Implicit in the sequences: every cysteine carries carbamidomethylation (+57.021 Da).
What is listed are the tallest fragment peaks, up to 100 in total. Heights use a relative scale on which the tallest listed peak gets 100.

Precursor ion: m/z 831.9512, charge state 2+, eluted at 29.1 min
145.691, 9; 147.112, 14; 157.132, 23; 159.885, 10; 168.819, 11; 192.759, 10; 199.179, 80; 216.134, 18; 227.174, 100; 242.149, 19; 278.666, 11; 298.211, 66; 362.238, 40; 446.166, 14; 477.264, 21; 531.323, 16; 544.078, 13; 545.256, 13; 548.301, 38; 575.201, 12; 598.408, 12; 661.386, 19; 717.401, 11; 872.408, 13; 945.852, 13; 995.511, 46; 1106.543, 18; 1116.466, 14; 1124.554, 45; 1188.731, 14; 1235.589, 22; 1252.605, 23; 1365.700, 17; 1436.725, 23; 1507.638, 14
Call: IIALQEGNYIADSKK
Estimated confidence: 0.99
Alternatives: n/a
Mods: none; Elemental formula: C74H123N19O24; Calculated mass: 1661.8988 Da; Precursor mass error: -6.6 ppm; Precursor neutral mass: 1661.888 Da; Order taken from the database: G7-Y9, S13-K14
Explained peaks: y1 (147.112), y3 (362.238), y4 (477.264), y5 (548.301), y6 (661.386), y9 (995.511), y10 (1124.554), y11 (1252.605), y12 (1365.700), y13 (1436.725), b2 (227.174), b3 (298.211), y10-H2O (1106.543), y11-NH3 (1235.589), a2 (199.179), internal-SK (216.134), internal-LQ (242.149)

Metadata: The material is from Flavobacterium johnsoniae UW101. The proteins underwent trypsin digestion. Run on Orbitrap Fusion Lumos.